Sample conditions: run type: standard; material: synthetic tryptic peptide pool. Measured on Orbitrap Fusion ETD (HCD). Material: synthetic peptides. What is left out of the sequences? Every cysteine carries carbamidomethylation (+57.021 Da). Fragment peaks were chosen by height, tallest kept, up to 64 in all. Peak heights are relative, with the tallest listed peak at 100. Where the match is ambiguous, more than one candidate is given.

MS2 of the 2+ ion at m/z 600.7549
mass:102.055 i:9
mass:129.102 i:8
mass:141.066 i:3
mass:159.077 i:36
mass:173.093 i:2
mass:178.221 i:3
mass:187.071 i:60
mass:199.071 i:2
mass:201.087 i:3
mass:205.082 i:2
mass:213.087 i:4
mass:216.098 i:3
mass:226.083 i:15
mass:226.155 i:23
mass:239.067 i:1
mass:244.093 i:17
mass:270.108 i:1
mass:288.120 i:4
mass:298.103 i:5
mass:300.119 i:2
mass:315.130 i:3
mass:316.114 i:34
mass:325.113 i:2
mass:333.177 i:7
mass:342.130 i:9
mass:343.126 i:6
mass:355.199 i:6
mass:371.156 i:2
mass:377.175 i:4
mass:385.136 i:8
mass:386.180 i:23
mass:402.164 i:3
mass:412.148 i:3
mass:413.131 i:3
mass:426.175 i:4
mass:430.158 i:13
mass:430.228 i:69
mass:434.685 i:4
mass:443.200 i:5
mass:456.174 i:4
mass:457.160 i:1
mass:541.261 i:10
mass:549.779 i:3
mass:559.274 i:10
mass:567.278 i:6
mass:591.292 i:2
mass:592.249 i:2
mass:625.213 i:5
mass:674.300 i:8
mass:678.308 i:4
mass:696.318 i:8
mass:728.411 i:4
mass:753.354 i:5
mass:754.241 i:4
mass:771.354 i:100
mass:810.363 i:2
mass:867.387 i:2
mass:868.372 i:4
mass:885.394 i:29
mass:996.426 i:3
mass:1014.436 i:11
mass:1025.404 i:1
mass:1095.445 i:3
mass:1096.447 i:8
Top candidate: DAENPDEPKEG
How sure: 99%
Formula: C48H73N13O23 | Precursor error: +0.9 ppm | Explained intensity: 87% | Residues the ladder does not order: D1-A2, E10-G11
Annotation: 205.082: y2; 333.177: y3; 430.228: y4; 559.274: y5; 674.300: y6; 771.354: y7; 386.180: y7 2+; 885.394: y8; 443.200: y8 2+; 1014.436: y9; 187.071: b2; 316.114: b3; 430.158: b4; 996.426: b9; 541.261: y5-H2O; 377.175: y7-H2O 2+; 867.387: y8-H2O; 868.372: y8-NH3; 434.685: y8-NH3 2+; 298.103: b3-H2O; 412.148: b4-H2O; 413.131: b4-NH3; 625.213: b6-NH3; 159.077: a2; 288.120: a3; 402.164: a4; 173.093: int AE-CO; 201.087: int AE; 213.087: int PD; 216.098: int EN-CO; 226.083: int EN-H2O; 226.155: int PK; 244.093: int EN; 315.130: int AEN; 342.130: int PDE; 355.199: int EPK; 456.174: int ENPD; 567.278: int PDEPK; 696.318: int PDEPKE; 102.055: imm. E